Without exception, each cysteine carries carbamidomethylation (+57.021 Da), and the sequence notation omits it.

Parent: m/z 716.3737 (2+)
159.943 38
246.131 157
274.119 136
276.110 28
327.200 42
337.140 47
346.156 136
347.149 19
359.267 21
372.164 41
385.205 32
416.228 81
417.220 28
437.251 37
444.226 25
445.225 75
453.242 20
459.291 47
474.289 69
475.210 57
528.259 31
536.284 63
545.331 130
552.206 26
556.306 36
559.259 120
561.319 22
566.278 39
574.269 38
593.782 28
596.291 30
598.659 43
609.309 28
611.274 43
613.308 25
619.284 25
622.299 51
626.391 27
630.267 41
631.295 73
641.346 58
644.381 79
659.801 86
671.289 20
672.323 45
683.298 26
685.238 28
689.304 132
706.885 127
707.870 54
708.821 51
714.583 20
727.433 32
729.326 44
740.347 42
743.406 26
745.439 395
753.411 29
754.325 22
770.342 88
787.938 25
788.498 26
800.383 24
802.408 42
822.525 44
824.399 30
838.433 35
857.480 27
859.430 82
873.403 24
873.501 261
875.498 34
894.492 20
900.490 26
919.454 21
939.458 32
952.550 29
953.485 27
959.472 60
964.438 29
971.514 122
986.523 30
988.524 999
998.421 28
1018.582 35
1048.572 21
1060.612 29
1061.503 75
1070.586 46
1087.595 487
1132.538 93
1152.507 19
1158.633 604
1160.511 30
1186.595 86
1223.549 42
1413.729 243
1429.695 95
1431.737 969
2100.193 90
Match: CLAVDQTVADLVK (secure)
Modified residues: only the fixed ones
Elemental formula: C61H106N16O21S
Theoretical neutral mass: 1430.7439 Da
Precursor error: -7.7 ppm
Bond coverage: 9 of 12
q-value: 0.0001
Protein: Uncharacterized protein (PDIGIT_LOCUS628, A0A9W4XGE9)
Residues: 73-85
Termini: one end was not made by the enzyme
Order not fixed by the main ion series: C1-L2, T7-V8, V12-K13
What each peak is:
359.267	y(3)+
474.289	y(4)+
545.331	y(5)+
745.439	y(7)+
873.501	y(8)+
437.251	y(8)++
988.524	y(9)+
1087.595	y(10)+
1158.633	y(11)+
274.119	b(2)+
444.226	b(4)+
559.259	b(5)+
1186.595	b(11)+
626.391	y(6)-H2O+
727.433	y(7)-H2O+
971.514	y(9)-NH3+
1070.586	y(10)-NH3+
770.342	b(7)-H2O+
246.131	a(2)+
416.228	a(4)+
707.870	parent-NH3++
1431.737	parent+

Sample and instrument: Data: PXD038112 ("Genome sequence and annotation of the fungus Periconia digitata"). Source species: Periconia digitata. Conditions of this sample: strain: Y3 (CNCM I-4278); material: mycelium. Enzymatic digestion was performed using trypsin. What were the spectra measured on? timsTOF Pro.